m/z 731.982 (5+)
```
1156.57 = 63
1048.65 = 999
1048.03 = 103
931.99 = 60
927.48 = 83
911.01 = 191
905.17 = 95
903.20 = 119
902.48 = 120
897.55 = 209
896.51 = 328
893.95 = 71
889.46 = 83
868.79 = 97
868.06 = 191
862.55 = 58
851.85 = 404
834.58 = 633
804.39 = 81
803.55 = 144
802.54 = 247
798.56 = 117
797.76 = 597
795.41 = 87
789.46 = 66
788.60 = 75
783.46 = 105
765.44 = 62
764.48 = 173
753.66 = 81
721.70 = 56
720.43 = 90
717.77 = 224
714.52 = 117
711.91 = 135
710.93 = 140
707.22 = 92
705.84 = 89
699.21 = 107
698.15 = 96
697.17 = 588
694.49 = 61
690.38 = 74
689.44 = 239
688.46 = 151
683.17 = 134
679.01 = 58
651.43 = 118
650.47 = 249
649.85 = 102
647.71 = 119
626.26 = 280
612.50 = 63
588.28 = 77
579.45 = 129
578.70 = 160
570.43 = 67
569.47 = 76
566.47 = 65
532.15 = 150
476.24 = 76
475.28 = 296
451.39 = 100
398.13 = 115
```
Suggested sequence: (+304.21)-DTGEGYQTPNIILDIQPGGNHVIEDSHK(+304.21)
Assignment confidence: firm
PTMs: a TMTpro tag on the N-terminus and a TMTpro tag on K28; Elemental formula: C147[13C]14H253N39[15N]4O53; Calculated mass: 3654.8775 Da; Explained intensity: 25%; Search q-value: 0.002; Organism: Homo sapiens; Observed mass: 3654.874 Da
Fragment ions: 834.58 = y20(3+) | 797.76 = y12(2+) or b12(2+) | 689.44 = b4-H2O | 868.06 = y21(3+) | 764.48 = b5 | 902.48 = y5-NH3 or b14-H2O(2+) | 451.39 = y1 | 707.22 = b4 | 927.48 = b6 | 588.28 = y2 | 690.38 = b4-H2O 13C | 566.47 = y7(2+) | 612.50 = y14(3+) | 1156.57 = b8 | 765.44 = b5 13C

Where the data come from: Organism(s): Homo sapiens. Recorded for this sample: strain: HEK293T; material: cell lysate, soluble fraction after heating; treatment: thermal gradient 42-62 °C (PISA); fraction: 2. Digestion protease: trypsin. Instrument: Orbitrap Eclipse (fragmentation by CID). Fragments were measured at unit resolution, so match them within 0.5 m/z.